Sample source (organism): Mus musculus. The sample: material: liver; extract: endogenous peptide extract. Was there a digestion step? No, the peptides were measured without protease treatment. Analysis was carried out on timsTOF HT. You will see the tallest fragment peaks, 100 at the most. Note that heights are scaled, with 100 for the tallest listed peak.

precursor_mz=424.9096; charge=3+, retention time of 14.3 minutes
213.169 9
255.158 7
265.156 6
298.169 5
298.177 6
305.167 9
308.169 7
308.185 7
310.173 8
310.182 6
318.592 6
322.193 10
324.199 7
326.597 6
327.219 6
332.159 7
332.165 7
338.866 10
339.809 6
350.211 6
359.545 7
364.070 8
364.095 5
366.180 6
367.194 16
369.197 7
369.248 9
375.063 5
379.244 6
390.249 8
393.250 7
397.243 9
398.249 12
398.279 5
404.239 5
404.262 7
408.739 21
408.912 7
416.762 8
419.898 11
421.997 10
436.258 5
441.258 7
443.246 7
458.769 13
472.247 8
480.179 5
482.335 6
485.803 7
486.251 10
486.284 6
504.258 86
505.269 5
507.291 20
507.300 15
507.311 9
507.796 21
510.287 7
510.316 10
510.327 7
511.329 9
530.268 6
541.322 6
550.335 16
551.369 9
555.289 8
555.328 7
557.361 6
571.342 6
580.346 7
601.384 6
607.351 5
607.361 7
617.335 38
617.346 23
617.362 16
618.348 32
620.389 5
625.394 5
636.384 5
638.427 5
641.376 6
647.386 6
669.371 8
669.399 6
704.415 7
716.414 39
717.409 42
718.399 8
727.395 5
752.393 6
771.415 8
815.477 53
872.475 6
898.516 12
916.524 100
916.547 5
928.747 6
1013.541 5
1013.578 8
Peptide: MKPTVVLHGYK
Probability: 99%
Modifications: none
Calculated monoisotopic mass: 1271.7060 Da
Backbone bonds with an ion: 9 of 10
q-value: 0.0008
Protein: Cytochrome P450 2C70 (Cyp2c70, Q91W64)
Location: 71-81
Observed mass: 1271.707 Da
Order not shown by the fragments: Y10-K11
Fragment ions: 310.173 (y2 +YK) | 367.194 (y3 +G) | 504.258 (y4 +H) | 617.335 (y5 +L) | 716.414 (y6 +V) | 815.477 (y7 +V) | 916.524 (y8 +T) | 458.769 (y8^2) | 1013.578 (y9 +P) | 507.291 (y9^2) | 571.342 (y10^2 +K) | 898.516 (y8-18) | 555.289 (b10-17^2) | 298.177 (internal PTV) | 308.169 (internal LHG) | 397.243 (internal PTVV) | 510.327 (internal PTVVL) | 647.386 (internal PTVVLH) | 507.796 (y9^2 13C)